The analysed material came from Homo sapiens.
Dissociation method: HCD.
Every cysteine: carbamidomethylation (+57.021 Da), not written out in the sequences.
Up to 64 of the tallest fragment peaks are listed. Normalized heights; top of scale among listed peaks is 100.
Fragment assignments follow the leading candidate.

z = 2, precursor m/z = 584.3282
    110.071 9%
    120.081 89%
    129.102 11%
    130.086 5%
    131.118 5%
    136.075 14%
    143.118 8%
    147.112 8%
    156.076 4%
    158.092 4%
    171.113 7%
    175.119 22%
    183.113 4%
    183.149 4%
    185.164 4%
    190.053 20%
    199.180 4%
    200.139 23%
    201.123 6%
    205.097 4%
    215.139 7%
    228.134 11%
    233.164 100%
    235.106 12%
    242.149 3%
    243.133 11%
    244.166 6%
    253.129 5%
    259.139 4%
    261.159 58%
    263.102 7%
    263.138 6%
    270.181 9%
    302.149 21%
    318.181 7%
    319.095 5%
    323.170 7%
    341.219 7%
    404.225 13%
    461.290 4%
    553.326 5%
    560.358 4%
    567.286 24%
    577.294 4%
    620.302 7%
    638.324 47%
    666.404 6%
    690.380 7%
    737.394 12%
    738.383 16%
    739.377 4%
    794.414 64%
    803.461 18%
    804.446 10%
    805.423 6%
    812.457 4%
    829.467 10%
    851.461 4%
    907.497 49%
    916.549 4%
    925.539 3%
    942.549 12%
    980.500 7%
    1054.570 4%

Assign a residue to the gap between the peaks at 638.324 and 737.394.
A gap of 99.070 fits valine (V), residue mass 99.068.

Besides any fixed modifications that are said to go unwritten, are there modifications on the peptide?
None to report.

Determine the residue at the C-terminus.
The residue is arginine (R).

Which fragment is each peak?
* 175.12 = y1 +R
* 404.23 = y4 +GAT
* 567.29 = y5 +Y
* 638.32 = y6 +A
* 737.39 = y7 +V
* 794.41 = y8 +G
* 907.50 = y9 +L
* 1054.57 = y10 +F
* 261.16 = b2 +LF
* 158.09 = y1-17
* 259.14 = y2-17
* 233.16 = a2
* 143.12 = LG-28 internal
* 171.11 = LG internal
* 228.13 = GVA internal
* 235.11 = AY internal
* 270.18 = LGV internal
* 318.18 = FLG internal
* 341.22 = LGVA internal
* 120.08 = immonium F
* 136.08 = immonium Y

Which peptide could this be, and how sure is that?
LFLGVAYGATR 99%